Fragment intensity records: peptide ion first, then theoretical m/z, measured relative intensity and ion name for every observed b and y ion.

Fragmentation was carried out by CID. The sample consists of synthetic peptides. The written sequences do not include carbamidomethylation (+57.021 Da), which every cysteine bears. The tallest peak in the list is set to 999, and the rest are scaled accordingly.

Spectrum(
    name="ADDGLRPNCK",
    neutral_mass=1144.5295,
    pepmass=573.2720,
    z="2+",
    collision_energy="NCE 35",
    msms=[(999.431,50,"b(9)+"),(959.473,20,"y(8)+"),(844.446,30,"y(7)+"),(839.401,70,"b(8)+"),(787.424,20,"y(6)+"),(725.358,10,"b(7)+"),(674.340,90,"y(5)+"),(628.305,190,"b(6)+"),(537.753,140,"y(9)++"),(518.239,310,"y(4)+"),(500.219,70,"b(9)++"),(480.240,999,"y(8)++"),(472.204,40,"b(5)+"),(422.727,799,"y(7)++"),(359.120,20,"b(4)+"),(307.143,40,"y(2)+"),(302.098,20,"b(3)+")]
)

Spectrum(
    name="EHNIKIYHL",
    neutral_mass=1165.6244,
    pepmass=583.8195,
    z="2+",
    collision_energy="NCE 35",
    msms=[(900.530,104,"y(7)+"),(898.478,42,"b(7)+"),(786.487,42,"y(6)+"),(735.415,42,"b(6)+"),(673.403,104,"y(5)+"),(545.308,83,"y(4)+"),(519.298,270,"y(8)++"),(518.272,999,"b(8)++"),(494.236,125,"b(4)+"),(450.769,62,"y(7)++"),(449.743,21,"b(7)++"),(432.224,83,"y(3)+"),(393.747,21,"y(6)++"),(381.152,229,"b(3)+"),(311.669,21,"b(5)++"),(269.161,62,"y(2)+"),(267.109,62,"b(2)+")]
)

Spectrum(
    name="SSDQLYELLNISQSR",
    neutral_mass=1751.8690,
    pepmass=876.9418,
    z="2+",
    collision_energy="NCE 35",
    msms=[(1578.765,40,"b(14)+"),(1491.733,160,"b(13)+"),(1363.674,200,"b(12)+"),(1335.727,60,"y(11)+"),(1276.642,719,"b(11)+"),(1222.643,330,"y(10)+"),(1163.558,140,"b(10)+"),(1059.579,350,"y(9)+"),(1049.515,450,"b(9)+"),(936.431,260,"b(8)+"),(930.537,260,"y(8)+"),(833.426,40,"y(14)++"),(823.347,130,"b(7)+"),(817.453,500,"y(7)+"),(789.910,30,"y(13)++"),(732.396,40,"y(12)++"),(704.369,979,"y(6)+"),(694.304,120,"b(6)+"),(590.326,280,"y(5)+"),(531.241,100,"b(5)+"),(477.242,999,"y(4)+"),(418.157,30,"b(4)+"),(390.210,240,"y(3)+"),(262.151,100,"y(2)+")]
)